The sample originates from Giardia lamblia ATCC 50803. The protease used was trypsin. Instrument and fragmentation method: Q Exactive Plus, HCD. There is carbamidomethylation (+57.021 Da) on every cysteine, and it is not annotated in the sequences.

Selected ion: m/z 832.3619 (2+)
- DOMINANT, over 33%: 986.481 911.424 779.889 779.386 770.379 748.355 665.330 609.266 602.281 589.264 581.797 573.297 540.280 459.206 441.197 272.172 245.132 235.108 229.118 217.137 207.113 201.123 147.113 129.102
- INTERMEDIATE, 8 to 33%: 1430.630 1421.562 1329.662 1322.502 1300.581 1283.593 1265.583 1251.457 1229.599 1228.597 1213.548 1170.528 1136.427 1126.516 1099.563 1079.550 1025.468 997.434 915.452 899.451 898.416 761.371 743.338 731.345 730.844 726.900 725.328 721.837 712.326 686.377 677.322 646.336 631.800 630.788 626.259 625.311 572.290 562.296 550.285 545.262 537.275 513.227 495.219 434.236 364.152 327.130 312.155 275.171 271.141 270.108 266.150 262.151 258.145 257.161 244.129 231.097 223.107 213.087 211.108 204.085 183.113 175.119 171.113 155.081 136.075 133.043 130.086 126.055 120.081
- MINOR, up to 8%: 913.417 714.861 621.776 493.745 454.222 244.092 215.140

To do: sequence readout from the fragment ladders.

Taking the precursor at m/z 832.3619 with its charge of 2+, we get a neutral mass of 1662.709 Da.

y ladder, read from the C-terminal end, beginning with water plus a proton (19.018):
y1 175.119: +156.101 = R
y2 262.151: +87.032 = S
y4 434.236: +172.085 = possibly A + T (order not shown)
y5 562.296: +128.060 = Q
y6 677.322: +115.026 = D
y7 748.355: +71.033 = A
y8 911.424: +163.069 = Y
y9 1025.468: +114.044 = N
y10 1126.516: +101.048 = T
y11 1213.548: +87.032 = S
y12 1300.581: +87.033 = S
Interval from the last y ion to the full peptide (MH+): 363.14 = a gap, left open

The b series goes from the N-terminus, and its starting value is a proton (1.007):
b2 235.108: +234.101 = possibly A + Y, or F + S, or H + P (order not shown)
b3 364.152: +129.044 = E

What the steps support is [234.101 Da]ESSTNYADQ[172.085 Da]SR; they leave the rest open.

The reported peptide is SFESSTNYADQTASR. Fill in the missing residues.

SF accounts for the 234.101 gap (calc. 234.100).
TA accounts for the 172.085 gap (calc. 172.085).
The peptide's calculated mass is 1662.712 Da.

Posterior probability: 0.99
Marked peaks:
120.081 imm(F)
136.075 imm(Y)
175.119 y1
207.113 a2
235.108 b2
262.151 y2
364.152 b3
434.236 y4
562.296 y5
677.322 y6
748.355 y7
911.424 y8
1025.468 y9
1126.516 y10
1213.548 y11
1300.581 y12